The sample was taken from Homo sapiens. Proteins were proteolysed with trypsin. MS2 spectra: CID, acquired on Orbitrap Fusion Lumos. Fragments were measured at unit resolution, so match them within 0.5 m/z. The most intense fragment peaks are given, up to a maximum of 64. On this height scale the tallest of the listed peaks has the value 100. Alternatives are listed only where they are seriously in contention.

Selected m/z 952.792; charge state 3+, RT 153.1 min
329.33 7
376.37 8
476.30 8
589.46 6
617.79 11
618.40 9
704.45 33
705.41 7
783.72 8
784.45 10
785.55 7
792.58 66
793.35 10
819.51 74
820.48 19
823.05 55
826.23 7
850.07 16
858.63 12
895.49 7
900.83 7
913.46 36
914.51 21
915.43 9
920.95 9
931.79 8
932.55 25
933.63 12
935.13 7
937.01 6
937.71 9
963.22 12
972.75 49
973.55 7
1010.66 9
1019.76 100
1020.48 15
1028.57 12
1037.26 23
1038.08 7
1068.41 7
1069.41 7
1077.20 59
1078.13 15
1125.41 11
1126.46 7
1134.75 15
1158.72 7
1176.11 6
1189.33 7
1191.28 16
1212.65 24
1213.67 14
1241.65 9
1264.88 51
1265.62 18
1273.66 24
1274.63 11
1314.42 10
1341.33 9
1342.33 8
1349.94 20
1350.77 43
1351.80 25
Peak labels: 329.33 -> b1; 376.37 -> y1; 476.30 -> b2; 589.46 -> b3; 704.45 -> b4; 705.41 -> b4 isotope; 784.45 -> y4; 785.55 -> y4 isotope; 792.58 -> y11²⁺; 819.51 -> b5; 820.48 -> b5 isotope; 823.05 -> b12²⁺; 850.07 -> y12²⁺; 858.63 -> b13²⁺; 895.49 -> y5-H2O; 913.46 -> y5; 932.55 -> b6; 933.63 -> b6 isotope; 963.22 -> y14²⁺; 972.75 -> b15²⁺; 1010.66 -> y15-H2O²⁺; 1019.76 -> y15²⁺; 1028.57 -> y6; 1037.26 -> b16²⁺; 1077.20 -> y16²⁺; 1134.75 -> y17²⁺; 1158.72 -> b8; 1191.28 -> y18²⁺; 1212.65 -> y8; 1213.67 -> y8 isotope; 1264.88 -> y19²⁺; 1273.66 -> b9; 1274.63 -> b9 isotope
Rank 1: [+229.1629]-VFLDDLPEDFSDALDEYNMK[+229.1629], carrying a sodium ion in place of a proton (+21.982 Da) at an undetermined site (90%)
Taxon: Homo sapiens